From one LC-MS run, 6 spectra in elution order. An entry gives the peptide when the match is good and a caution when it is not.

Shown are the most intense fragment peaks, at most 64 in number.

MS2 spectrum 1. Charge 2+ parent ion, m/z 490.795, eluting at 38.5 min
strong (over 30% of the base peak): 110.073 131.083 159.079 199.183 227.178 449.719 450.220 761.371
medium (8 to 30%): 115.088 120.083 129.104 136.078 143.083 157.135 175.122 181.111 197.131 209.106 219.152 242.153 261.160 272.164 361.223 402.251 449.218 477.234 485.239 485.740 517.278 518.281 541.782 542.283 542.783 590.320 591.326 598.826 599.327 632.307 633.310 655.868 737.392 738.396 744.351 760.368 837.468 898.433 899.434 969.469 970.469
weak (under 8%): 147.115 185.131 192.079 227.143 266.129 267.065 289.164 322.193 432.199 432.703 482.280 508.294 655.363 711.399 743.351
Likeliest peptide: RLPIYYR
Estimated confidence: very low
Also possible: RLPLYYR (very low)
The I/L forms fit the peaks equally well.
Labelled peaks under the best match: {"Imm-Y": 136.078, "y1": 175.122, "prec-NH3++": 482.280}

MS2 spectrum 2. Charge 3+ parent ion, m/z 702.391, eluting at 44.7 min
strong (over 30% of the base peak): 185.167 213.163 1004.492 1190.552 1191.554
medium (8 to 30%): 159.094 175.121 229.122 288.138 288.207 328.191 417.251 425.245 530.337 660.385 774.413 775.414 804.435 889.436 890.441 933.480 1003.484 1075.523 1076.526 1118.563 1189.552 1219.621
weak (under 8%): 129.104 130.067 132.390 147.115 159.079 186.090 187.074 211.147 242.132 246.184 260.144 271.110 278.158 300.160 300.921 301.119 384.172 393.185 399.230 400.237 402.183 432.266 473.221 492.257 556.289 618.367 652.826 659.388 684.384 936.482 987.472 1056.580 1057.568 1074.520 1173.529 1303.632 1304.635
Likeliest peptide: KLTQSQLAEGIC[Carbamidomethyl]TQVTISK
Estimated confidence: high
Labelled peaks: {"y1-H2O": 129.104, "y1": 147.115, "b7++": 400.237, "y14++": 774.413, "y8": 936.482, "b10": 1056.580}

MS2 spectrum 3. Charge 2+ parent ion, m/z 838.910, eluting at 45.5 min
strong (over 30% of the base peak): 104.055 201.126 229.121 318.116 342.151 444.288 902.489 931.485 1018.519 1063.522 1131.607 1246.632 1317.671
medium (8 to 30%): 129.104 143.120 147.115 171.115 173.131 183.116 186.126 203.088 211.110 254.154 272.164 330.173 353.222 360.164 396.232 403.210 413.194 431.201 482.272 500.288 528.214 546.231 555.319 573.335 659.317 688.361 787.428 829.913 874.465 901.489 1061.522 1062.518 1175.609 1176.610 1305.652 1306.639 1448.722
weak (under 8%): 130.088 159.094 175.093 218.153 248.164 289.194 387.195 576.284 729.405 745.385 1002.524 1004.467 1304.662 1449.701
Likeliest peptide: NVQALM[Oxidation]DELAGTENR
Estimated confidence: low
Labelled peaks: {"Imm-M": 104.055, "a2": 186.126, "y5": 576.284, "y12-H2O++": 659.317, "y9": 1004.467}

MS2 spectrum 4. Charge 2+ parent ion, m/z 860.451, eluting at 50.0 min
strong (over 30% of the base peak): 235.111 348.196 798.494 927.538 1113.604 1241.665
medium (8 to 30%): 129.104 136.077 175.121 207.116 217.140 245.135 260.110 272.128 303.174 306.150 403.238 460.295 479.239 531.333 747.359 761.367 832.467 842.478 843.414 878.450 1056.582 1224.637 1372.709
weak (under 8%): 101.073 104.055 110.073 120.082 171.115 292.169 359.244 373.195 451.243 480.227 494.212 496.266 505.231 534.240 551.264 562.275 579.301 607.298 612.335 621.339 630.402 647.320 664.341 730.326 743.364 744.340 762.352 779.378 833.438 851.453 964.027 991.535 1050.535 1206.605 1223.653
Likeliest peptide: YALMQGEEPAVATAIR
Estimated confidence: very high
Labelled peaks: {"Imm-Q": 101.073, "Imm-M": 104.055, "Imm-Y": 136.077, "internal AV": 171.115, "y1": 175.121, "a2": 207.116, "internal LM-CO": 217.140, "b2": 235.111, "internal LM": 245.135, "internal MQ": 260.110, "b3": 348.196, "y3": 359.244, "internal LMQ": 373.195, "a4": 451.243, "y4": 460.295, "b4": 479.239, "y5": 531.333, "a5": 579.301, "b5": 607.298, "y12-H2O++": 612.335, "y12++": 621.339, "y6": 630.402, "y8": 798.494, "prec-H2O++": 851.453, "y9": 927.538, "y10": 1056.582, "y11": 1113.604, "y12-H2O": 1223.653, "y12-NH3": 1224.637, "y12": 1241.665, "y13": 1372.709}

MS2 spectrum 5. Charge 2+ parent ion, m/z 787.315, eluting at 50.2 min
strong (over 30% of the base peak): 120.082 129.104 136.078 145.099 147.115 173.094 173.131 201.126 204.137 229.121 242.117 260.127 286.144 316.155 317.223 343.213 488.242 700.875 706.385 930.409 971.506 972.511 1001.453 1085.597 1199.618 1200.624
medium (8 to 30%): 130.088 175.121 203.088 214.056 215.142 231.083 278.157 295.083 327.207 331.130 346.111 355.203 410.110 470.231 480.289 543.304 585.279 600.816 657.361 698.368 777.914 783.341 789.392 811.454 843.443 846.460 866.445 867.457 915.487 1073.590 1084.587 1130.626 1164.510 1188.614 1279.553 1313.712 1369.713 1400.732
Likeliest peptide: M[Oxidation]M[Oxidation]DYAFDNFEMK
Estimated confidence: very high
Labelled peaks: {"Imm-F": 120.082, "y1-H2O": 129.104, "y1-NH3": 130.088, "Imm-Y": 136.078, "y1": 147.115, "b2-CH4SO": 231.083, "y2": 278.157, "b2": 295.083, "b3-CH4SO": 346.111, "b3": 410.110, "y6": 783.341, "y7": 930.409, "y8": 1001.453, "y9": 1164.510, "y10": 1279.553}

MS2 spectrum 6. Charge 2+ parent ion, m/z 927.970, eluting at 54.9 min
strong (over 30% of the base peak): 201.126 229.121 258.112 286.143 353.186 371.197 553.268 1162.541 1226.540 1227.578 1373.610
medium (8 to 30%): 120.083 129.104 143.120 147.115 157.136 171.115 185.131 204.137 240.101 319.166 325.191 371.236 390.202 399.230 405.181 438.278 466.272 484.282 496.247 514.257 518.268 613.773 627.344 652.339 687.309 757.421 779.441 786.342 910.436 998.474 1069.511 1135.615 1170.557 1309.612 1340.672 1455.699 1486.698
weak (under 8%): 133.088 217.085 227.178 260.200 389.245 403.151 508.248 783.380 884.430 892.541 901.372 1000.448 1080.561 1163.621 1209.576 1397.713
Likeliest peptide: AVTDADFNEIYQVELK
Estimated confidence: high
Labelled peaks: {"Imm-F": 120.083, "y1-H2O": 129.104, "a2": 143.120, "y1": 147.115, "b2": 171.115, "y2": 260.200, "y3-H2O": 371.236, "y3": 389.245, "y6": 779.441, "y9": 1135.615, "y11": 1397.713}

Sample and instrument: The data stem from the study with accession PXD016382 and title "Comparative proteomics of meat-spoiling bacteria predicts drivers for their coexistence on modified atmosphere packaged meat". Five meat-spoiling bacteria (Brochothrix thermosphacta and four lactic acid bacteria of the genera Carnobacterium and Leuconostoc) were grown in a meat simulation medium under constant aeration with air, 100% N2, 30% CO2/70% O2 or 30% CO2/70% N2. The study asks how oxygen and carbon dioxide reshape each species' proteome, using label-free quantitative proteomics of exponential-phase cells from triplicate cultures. Conditions of this sample: material: bacterial cells; medium: meat simulation medium; time: exponential growth phase. Enzymatic digestion was performed using trypsin. Run on Q Exactive HF-X, fragmented with HCD.